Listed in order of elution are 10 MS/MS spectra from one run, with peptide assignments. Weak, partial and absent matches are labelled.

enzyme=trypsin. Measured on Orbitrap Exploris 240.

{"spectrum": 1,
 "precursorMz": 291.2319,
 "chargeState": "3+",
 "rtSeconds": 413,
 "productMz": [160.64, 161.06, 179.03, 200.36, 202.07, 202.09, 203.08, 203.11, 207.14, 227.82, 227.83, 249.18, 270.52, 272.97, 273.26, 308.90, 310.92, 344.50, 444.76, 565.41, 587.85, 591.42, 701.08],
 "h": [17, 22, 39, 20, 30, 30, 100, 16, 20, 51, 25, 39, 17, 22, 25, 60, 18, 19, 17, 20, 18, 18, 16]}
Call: no peptide assigned

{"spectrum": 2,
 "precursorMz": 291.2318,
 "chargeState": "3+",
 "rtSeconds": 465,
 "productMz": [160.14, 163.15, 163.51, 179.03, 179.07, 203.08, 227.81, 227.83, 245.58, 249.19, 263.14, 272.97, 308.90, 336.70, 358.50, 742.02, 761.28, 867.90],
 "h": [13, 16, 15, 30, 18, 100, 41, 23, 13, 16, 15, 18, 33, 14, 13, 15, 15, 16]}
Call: unknown

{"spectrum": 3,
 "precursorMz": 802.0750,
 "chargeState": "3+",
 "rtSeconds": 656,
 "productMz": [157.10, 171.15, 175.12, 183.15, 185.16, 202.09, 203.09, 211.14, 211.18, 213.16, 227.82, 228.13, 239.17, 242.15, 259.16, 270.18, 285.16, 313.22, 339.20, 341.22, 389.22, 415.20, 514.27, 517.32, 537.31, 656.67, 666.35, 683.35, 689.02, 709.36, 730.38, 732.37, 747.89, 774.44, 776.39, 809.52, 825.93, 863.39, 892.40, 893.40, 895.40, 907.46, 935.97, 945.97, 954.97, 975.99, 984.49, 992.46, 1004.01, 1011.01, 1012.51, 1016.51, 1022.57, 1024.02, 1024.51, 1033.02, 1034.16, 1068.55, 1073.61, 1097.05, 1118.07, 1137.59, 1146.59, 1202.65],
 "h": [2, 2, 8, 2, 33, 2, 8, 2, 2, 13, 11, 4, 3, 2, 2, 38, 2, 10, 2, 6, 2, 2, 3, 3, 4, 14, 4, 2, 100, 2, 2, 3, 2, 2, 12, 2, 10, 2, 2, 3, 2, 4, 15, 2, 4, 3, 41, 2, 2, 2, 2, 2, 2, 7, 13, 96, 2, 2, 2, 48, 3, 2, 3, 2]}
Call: unassigned

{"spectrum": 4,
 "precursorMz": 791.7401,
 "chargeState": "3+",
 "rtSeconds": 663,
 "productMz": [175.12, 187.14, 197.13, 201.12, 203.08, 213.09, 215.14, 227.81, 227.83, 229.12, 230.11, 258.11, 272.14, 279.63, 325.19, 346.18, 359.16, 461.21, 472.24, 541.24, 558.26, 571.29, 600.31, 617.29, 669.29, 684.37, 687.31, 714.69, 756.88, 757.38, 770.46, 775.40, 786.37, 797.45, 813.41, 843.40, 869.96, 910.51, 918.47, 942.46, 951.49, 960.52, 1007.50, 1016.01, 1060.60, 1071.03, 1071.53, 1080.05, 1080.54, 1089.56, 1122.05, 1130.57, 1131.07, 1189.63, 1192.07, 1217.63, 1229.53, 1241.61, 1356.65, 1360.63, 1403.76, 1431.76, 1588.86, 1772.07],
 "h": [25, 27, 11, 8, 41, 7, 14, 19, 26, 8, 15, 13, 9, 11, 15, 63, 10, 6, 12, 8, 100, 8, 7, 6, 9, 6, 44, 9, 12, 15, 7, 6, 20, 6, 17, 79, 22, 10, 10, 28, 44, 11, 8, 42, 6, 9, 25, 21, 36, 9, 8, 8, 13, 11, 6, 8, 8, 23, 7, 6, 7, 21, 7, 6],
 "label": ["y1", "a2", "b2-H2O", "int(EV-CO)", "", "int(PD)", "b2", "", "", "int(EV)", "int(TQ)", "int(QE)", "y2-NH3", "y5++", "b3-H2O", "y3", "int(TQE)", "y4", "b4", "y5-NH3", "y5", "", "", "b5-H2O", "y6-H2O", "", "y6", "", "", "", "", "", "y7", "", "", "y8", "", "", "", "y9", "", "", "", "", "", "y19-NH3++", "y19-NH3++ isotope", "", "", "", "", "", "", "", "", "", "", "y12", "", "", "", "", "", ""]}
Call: LTQEYLIRNGLEVGVEPDGNR picked at isotope +1 (prob. 90%)
Molecular formula: C102H166N30O35
Bond coverage: 11 of 20

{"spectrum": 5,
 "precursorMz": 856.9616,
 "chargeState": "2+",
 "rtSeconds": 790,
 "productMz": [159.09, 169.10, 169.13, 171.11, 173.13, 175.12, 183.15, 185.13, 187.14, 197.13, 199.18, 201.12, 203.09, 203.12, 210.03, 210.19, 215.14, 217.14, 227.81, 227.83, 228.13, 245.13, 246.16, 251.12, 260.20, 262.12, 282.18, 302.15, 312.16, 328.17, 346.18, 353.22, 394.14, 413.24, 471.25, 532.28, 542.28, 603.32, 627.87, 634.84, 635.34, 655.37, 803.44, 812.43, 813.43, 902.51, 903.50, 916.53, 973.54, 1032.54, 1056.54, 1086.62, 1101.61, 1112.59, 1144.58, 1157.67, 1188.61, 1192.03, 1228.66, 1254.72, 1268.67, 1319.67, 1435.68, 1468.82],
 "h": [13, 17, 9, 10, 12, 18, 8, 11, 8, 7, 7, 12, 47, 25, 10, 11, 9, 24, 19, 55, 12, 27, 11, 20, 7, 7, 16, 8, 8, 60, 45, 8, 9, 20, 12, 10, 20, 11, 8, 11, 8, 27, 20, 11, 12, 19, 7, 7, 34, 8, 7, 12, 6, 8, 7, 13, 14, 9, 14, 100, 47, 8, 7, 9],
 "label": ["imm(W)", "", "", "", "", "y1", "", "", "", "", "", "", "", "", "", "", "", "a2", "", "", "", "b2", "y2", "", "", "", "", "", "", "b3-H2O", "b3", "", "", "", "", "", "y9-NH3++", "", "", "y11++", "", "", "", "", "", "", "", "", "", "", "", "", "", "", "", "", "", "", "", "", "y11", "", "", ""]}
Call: MLTVPAVQQWIAEAR (prob. 65%)

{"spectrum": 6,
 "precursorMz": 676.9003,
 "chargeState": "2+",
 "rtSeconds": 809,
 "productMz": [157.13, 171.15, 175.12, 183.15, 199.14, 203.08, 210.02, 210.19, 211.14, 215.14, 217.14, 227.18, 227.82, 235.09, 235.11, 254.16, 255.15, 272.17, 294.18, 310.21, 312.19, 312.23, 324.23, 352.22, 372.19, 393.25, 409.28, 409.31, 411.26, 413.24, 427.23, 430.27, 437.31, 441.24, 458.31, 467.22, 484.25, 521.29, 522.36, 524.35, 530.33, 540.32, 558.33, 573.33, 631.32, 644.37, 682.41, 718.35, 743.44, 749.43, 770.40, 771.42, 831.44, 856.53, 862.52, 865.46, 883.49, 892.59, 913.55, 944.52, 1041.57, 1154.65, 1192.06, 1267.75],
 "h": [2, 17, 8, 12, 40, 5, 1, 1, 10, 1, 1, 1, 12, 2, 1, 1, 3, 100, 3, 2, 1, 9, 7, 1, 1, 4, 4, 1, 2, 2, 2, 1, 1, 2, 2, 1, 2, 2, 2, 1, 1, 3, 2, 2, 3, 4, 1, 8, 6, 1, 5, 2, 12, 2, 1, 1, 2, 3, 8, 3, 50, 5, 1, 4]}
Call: unassigned

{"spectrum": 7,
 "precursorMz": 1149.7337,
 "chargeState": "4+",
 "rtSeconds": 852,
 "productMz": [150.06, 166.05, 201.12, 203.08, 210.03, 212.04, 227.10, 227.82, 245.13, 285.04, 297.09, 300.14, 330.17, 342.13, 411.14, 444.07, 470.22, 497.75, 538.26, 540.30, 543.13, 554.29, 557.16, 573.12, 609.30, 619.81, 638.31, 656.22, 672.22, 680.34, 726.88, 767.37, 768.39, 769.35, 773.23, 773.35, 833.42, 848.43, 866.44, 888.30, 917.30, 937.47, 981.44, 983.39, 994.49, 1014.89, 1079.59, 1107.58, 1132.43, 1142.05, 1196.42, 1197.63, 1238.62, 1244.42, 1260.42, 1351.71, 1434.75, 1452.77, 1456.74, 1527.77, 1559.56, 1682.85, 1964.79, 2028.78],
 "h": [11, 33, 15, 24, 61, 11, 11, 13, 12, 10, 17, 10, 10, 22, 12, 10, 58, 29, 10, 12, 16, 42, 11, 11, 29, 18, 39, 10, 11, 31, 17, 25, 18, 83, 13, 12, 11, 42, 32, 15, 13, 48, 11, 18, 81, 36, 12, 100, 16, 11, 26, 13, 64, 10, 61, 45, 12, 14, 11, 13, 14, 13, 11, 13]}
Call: no confident match

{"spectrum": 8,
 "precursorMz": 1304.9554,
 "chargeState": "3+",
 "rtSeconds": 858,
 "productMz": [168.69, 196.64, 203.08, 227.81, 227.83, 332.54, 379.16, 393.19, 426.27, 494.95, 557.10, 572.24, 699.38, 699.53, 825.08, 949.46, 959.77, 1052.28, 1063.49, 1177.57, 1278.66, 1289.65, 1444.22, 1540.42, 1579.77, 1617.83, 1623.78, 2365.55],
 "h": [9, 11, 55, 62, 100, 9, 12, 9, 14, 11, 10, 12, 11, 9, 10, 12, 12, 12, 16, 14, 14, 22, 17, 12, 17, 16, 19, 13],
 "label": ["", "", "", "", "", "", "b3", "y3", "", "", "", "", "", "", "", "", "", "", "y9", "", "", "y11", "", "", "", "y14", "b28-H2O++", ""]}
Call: SYQYDVATVNTDDQQYKYLSQILIDDIAQQMSR (prob. 60%)

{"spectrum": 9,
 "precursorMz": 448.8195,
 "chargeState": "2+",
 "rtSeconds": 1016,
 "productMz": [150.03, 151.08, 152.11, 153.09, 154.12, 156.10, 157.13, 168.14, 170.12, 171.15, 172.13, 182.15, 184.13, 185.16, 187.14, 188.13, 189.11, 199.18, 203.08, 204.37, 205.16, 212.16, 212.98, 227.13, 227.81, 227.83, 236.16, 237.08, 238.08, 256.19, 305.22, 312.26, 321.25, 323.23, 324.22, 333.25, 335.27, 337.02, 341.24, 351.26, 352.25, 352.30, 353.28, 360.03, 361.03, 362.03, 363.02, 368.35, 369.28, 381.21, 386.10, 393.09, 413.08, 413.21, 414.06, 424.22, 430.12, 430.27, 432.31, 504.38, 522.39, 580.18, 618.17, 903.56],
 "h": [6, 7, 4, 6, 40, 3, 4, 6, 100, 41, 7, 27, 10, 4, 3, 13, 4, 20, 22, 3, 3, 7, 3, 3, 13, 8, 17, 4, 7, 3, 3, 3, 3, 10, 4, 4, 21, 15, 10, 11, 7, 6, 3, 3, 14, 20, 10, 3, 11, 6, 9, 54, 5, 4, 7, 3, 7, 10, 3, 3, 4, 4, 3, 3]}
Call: unassigned

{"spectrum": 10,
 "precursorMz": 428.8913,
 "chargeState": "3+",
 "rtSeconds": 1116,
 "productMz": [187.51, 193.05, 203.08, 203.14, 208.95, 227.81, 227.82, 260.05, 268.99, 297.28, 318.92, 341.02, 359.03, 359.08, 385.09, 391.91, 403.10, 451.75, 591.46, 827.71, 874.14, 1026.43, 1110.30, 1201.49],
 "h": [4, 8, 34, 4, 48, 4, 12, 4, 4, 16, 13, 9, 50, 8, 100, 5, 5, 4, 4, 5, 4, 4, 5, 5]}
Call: unassigned